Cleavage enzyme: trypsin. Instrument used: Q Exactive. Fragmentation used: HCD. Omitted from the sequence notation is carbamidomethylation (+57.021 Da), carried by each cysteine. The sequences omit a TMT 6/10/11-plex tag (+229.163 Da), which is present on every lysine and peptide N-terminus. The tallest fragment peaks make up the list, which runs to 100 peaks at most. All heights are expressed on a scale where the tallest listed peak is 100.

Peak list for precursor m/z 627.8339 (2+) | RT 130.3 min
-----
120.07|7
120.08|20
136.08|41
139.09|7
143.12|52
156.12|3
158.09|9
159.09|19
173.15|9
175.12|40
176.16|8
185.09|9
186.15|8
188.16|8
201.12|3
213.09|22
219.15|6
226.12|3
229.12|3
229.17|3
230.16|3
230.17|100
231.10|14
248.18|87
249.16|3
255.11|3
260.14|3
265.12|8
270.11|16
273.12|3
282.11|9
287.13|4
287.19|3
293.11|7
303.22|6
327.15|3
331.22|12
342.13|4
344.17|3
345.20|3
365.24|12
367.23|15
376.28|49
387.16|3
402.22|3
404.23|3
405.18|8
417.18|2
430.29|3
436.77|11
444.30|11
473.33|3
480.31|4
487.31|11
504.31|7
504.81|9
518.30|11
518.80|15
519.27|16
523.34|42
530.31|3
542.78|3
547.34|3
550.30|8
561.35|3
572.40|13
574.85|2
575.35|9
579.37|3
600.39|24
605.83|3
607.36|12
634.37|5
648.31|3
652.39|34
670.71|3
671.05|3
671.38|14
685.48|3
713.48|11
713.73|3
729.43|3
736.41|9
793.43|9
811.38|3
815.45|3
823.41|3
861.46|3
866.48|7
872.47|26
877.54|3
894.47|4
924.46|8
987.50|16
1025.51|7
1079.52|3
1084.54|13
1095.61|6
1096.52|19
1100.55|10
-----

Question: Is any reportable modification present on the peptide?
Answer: No reportable modification.

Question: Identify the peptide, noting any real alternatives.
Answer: TLYEGTWR [0.99]

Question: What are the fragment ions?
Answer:
mz,ion
230.17,cleaved tag
136.08,imm Y
175.12,y1
159.09,imm W
519.27,y4
607.36,b3
331.22,b1
444.30,b2
736.41,b4
793.43,b5
158.09,y1-NH3
924.46,y7
866.48,a6
303.22,a1
894.47,b6
344.17,y2-NH3
579.37,a3
811.38,y6
648.31,y5
260.14,y4^2

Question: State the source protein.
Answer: Calpain-1 catalytic subunit (CAPN1, P07384), residues 369 to 376.

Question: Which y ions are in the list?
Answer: y1, y4, y5, y6 and y7.

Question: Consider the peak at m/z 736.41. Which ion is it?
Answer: Peak at m/z 736.41, assigned b4: the first 4 residues (TLYE), charge 1+.

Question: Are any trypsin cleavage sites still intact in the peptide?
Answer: No missed sites.